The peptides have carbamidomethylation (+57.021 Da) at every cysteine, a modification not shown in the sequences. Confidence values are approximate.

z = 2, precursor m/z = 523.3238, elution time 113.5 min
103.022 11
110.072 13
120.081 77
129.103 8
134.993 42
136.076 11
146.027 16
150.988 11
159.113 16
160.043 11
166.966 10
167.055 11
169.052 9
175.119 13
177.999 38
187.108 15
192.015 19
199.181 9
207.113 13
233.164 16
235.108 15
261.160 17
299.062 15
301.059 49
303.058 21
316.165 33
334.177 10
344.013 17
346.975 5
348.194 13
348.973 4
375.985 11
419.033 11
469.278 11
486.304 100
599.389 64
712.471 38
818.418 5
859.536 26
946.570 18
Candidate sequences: {"VSFLLPTLR": "high, 99%"}
Molecular formula: C50H84N12O12
Mass error: -0.1 ppm
Intensity explained: 58%
Cleavages seen: 6 of 8
Observed mass: 1044.633 Da
Order not fixed by the main ion series: P6-L8
Fragment annotation: 120.081 imm. F, 159.113 a2, 175.119 y1, 187.108 b2, 207.113 int(SF-28), 233.164 int(FL-28), 235.108 int(SF), 261.160 int(FL), 316.165 b3-18, 334.177 b3, 348.194 int(SFL), 469.278 y4-17, 486.304 y4, 599.389 y5, 712.471 y6, 859.536 y7, 946.570 y8

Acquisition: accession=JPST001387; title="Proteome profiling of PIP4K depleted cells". Organism of origin: Homo sapiens. The proteins underwent trypsin digestion. Instrument used: Q Exactive.